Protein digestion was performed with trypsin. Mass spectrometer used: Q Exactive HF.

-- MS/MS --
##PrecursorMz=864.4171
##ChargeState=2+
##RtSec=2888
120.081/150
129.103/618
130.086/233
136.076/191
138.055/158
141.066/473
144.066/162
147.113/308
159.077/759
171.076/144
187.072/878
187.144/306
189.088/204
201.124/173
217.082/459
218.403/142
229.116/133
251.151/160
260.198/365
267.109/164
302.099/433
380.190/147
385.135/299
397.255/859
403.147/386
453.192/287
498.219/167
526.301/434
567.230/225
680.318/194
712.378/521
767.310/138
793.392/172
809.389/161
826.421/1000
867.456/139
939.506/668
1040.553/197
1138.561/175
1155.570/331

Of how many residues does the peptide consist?
14 amino acid residues.

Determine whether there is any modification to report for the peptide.
Negative.

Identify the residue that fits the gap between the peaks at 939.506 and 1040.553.
A gap of 101.047 fits threonine (T), residue mass 101.048.

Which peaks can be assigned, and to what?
[(129.103, "y1-H2O"), (130.086, "y1-NH3"), (147.113, "y1"), (159.077, "internal GE-CO"), (187.072, "internal GE"), (189.088, "internal DT-CO"), (201.124, "internal SL"), (217.082, "internal DT"), (251.151, "internal HL"), (260.198, "y2"), (267.109, "internal EH"), (302.099, "internal GED"), (380.190, "internal EHL"), (397.255, "y3"), (403.147, "internal GEDT"), (526.301, "y4"), (567.230, "internal NWEH"), (712.378, "y5"), (809.389, "y6-NH3"), (826.421, "y6"), (939.506, "y7"), (1040.553, "y8"), (1138.561, "y9-NH3"), (1155.570, "y9")]

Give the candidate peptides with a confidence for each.
WSLGEDTLNWEHLK 0.90

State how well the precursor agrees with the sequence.
We calculate m/z 864.4230, so the error is -6.8 ppm.

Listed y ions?
y1, y2, y3, y4, y5, y6, y7, y8 and y9.

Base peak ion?
The m/z 826.421 peak is y6, meaning the last 6 residues (NWEHLK), charge 1+.